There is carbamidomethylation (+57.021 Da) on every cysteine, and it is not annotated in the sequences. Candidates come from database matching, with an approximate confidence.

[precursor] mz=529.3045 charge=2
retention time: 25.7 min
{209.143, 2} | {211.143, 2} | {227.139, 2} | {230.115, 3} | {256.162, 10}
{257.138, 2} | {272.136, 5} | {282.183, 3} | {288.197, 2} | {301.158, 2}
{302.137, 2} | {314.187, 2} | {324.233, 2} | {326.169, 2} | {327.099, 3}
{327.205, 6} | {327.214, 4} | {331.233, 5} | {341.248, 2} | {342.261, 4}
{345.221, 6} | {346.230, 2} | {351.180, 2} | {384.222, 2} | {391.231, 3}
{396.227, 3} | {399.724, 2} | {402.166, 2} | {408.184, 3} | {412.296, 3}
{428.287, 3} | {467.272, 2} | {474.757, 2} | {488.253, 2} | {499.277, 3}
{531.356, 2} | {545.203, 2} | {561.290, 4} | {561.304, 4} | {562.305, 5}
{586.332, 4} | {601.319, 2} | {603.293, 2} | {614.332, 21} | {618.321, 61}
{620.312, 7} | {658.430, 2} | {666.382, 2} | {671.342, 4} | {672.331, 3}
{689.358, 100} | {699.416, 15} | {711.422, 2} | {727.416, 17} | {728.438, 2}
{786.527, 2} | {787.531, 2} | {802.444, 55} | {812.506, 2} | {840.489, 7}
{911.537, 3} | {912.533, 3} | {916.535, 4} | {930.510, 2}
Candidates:
#1 AAIIAGTDGIR	high, 99%
Chemical formula: C45H80N14O15 | Calculated mass: 1056.5928 Da | Precursor mass error: +1.6 ppm | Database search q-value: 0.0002 | Source protein: Ribose-5-phosphate isomerase A (rpiA, Q57DB9) | Precursor neutral mass: 1056.594 Da | Order not shown by the fragments: A1-I3, T7-D8, G9-R11
What each peak is:
* 345.221 = y3+
* 561.304 = y5+
* 618.321 = y6+
* 689.358 = y7+
* 802.444 = y8+
* 256.162 = b3+
* 327.214 = y3-H2O+
* 671.342 = y7-H2O+
* 672.331 = y7-NH3+
* 230.115 = int AGT

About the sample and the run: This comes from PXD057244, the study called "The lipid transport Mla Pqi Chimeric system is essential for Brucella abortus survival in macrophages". Sample species: Brucella abortus. Sample details: material: cell lysate; extract: Strep-tag affinity pull-down of MpcA (MagStrep XT beads). Proteins were proteolysed with trypsin. Mass spectrometer used: timsTOF Pro.